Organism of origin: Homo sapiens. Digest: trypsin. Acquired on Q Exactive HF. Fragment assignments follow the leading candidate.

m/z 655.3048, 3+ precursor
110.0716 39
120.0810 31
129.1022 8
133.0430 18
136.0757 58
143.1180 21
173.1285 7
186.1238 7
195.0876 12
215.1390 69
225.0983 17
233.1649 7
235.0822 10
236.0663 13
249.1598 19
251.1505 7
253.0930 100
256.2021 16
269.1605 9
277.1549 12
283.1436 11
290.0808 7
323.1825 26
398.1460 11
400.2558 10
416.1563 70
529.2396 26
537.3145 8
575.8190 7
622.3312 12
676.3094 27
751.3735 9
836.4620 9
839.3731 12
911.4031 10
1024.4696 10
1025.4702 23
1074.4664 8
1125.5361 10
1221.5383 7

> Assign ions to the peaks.
* 110.0716 = Imm-H
* 120.0810 = Imm-F
* 133.0430 = Imm-C(cam)
* 136.0757 = Imm-Y
* 186.1238 = int(GK)
* 195.0876 = int(HG)
* 215.1390 = y2
* 225.0983 = a2
* 235.0822 = b2-18
* 249.1598 = int(YI-28)
* 251.1505 = int(LH)
* 253.0930 = b2
* 269.1605 = y5^2
* 277.1549 = int(YI)
* 290.0808 = int(C(+57.02)E)
* 323.1825 = int(HGK)
* 398.1460 = b3-18
* 400.2558 = y4
* 416.1563 = b3
* 529.2396 = b4
* 537.3145 = y5
* 676.3094 = b5
* 836.4620 = y8
* 839.3731 = b6
* 1125.5361 = y10

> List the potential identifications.
1. DHYIFYC(+57.02)EGELHGKPV [0.99]